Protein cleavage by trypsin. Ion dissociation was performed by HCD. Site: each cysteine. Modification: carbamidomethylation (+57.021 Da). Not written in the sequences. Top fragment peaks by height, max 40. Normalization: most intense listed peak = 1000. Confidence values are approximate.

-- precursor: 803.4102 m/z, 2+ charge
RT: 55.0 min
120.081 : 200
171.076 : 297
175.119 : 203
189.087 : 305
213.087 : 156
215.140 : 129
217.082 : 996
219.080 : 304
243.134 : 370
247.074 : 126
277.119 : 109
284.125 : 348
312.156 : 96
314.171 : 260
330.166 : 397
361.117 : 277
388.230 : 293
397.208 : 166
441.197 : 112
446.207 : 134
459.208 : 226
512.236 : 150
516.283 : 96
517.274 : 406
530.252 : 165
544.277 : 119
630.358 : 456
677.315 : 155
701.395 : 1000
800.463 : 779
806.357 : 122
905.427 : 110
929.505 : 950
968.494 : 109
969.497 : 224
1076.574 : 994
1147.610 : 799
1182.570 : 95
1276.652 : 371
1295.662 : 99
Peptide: SELEAFEVALENVR (99%)
Molecular formula: C70H112N18O25
Calculated mass: 1604.8046 Da
Bonds covered: 11 of 13
Fragment ions:
120.081 : 200 "immonium F"
171.076 : 297 "none"
175.119 : 203 "y1"
189.087 : 305 "a2"
213.087 : 156 "none"
215.140 : 129 "int(EL-CO)"
217.082 : 996 "b2"
219.080 : 304 "none"
243.134 : 370 "int(EL)"
247.074 : 126 "none"
277.119 : 109 "int(FE)"
284.125 : 348 "none"
312.156 : 96 "b3-H2O"
314.171 : 260 "int(LEA)"
330.166 : 397 "b3"
361.117 : 277 "none"
388.230 : 293 "y3"
397.208 : 166 "none"
441.197 : 112 "b4-H2O"
446.207 : 134 "none"
459.208 : 226 "b4"
512.236 : 150 "b5-H2O"
516.283 : 96 "none"
517.274 : 406 "y4"
530.252 : 165 "b5"
544.277 : 119 "none"
630.358 : 456 "y5"
677.315 : 155 "b6"
701.395 : 1000 "y6"
800.463 : 779 "y7"
806.357 : 122 "b7"
905.427 : 110 "b8"
929.505 : 950 "y8"
968.494 : 109 "none"
969.497 : 224 "none"
1076.574 : 994 "y9"
1147.610 : 799 "y10"
1182.570 : 95 "none"
1276.652 : 371 "y11"
1295.662 : 99 "none"